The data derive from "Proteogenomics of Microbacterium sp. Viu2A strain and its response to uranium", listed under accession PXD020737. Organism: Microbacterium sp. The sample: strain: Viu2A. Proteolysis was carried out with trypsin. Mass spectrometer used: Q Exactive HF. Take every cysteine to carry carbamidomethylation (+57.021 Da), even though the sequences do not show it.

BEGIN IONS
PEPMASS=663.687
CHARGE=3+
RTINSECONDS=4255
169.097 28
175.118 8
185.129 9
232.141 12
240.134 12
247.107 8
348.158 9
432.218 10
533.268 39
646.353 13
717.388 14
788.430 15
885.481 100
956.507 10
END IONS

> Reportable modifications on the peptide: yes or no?
No, none.

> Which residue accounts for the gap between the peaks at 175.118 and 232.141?
A residue mass of 57.021, that of glycine (G), matches the observed gap of 57.023.

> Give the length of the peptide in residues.
Length: 21 residues.

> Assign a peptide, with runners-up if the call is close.
IAANGAVTYTAAPAALTAEGR
ID confidence: secure, 99%

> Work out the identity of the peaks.
885.48 y_9+ | 533.27 y_5+ | 169.10 internal-AP | 788.43 y_8+ | 717.39 y_7+ | 646.35 y_6+ | 232.14 y_2+ | 240.13 internal-AAP | 956.51 y_10+ | 432.22 y_4+ | 185.13 b_2+ | 175.12 y_1+

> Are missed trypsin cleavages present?
No site was missed.

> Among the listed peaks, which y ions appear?
y1, y2, y4, y5, y6, y7, y8, y9 and y10.